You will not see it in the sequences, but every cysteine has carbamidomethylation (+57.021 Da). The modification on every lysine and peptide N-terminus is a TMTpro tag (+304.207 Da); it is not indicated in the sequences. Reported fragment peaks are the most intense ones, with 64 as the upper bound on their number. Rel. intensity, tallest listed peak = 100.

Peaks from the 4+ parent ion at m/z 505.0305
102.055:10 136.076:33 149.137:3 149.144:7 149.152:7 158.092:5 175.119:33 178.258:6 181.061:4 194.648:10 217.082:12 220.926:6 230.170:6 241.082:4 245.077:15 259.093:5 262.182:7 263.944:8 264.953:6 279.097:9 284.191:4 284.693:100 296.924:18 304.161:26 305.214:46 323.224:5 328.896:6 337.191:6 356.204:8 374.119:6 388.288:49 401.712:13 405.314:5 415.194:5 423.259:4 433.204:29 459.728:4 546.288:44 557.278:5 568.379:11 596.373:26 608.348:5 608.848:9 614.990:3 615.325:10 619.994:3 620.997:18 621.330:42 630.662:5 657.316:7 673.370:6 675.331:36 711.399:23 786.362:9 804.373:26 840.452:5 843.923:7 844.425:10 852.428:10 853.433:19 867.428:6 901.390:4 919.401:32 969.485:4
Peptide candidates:
1) YKAEDEVQRDR: 90%
Modifications: only the fixed ones
Calculated mass: 2016.0885 Da
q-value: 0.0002
Neutral mass: 2016.093 Da
Order not fixed by the main ion series: Y1-D5, V7-D10
Identified fragments: 175.119 y1, 673.370 y5, 337.191 y5++, 401.712 y6++, 608.348 b5++, 158.092 y1-NH3, 557.278 y4-NH3, 102.055 E immonium, 136.076 Y immonium, 305.214 cleaved tag

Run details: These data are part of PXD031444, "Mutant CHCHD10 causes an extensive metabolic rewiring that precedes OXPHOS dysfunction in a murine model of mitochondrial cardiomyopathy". Species of origin: Mus musculus. The sample: material: heart. Digestion: trypsin. Instrument used: Orbitrap Fusion Lumos. Fragmentation used: HCD.